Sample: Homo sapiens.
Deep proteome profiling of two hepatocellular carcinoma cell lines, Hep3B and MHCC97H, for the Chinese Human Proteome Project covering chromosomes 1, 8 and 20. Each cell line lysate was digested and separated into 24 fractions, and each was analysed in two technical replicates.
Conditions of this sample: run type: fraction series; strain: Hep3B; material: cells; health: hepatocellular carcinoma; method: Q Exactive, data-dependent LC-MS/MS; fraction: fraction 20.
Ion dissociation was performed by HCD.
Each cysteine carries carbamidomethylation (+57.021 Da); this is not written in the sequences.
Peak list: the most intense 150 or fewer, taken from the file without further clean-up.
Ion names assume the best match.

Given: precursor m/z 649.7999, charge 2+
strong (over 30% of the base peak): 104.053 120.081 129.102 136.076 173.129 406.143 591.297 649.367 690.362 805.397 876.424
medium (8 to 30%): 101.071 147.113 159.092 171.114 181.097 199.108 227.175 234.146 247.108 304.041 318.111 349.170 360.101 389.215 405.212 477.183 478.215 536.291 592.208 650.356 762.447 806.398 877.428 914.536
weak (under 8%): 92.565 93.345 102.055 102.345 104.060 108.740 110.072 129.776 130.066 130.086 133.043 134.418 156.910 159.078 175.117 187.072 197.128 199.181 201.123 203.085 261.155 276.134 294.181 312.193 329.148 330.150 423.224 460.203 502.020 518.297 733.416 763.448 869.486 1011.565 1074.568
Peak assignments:
immonium M	104.053
y5	591.297
b3-NH3	406.143
y7	805.397
y8	876.424
immonium Y	136.076
y1-H2O	129.102
y6	690.362
y2	234.146
y4	478.215
internal MAD	318.111
a1	101.071
y3	349.170
b5-NH3	592.208
y8 13C	877.428
y7 13C	806.398
y1	147.113
b4-NH3	477.183
y4-H2O	460.203
immonium E	102.055
internal MA	203.085
internal AD	187.072
internal AD-CO	159.078
y1-NH3	130.086
Putative peptide: QYMADVLEDSK
Match confidence: secure
Competing matches: none close
Modifications: none
Calculated mass: 1297.5860 Da
Error: -0.6 ppm
Bonds covered: 8 of 10
Source protein: V-type proton ATPase subunit C 1 (ATP6V1C1, P21283)
Protein positions: 74-84
Organism: Homo sapiens
Order not fixed by the main ion series: Q1-M3